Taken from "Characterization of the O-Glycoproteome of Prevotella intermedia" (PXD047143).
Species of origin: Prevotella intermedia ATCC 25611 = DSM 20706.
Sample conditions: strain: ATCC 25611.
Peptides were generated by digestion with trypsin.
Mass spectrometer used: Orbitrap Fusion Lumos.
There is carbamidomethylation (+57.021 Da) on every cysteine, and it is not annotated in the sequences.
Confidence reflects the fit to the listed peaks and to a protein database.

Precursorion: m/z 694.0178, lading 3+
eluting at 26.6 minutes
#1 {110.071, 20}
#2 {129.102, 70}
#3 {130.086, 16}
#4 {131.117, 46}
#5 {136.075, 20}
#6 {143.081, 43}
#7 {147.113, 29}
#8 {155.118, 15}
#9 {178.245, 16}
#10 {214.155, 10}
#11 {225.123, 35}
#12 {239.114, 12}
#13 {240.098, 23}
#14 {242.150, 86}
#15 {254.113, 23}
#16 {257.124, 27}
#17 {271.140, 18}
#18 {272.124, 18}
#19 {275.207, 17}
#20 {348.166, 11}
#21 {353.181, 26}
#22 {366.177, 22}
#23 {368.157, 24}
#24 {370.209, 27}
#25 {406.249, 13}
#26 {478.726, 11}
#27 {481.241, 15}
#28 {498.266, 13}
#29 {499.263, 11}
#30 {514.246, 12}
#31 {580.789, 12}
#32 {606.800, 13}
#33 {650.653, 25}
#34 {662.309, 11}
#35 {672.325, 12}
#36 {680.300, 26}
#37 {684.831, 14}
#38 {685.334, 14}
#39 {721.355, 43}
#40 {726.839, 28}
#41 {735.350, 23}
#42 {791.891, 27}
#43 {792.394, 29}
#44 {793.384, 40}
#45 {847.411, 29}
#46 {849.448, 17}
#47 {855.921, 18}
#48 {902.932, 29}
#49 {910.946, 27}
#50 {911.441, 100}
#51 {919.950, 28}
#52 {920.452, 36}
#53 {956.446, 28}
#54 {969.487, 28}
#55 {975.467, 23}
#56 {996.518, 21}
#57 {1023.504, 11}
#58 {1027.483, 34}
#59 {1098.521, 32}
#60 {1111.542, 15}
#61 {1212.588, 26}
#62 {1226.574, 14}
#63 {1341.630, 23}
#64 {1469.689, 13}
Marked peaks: none
First choice: no confident match
Neutral mass: 2079.032 Da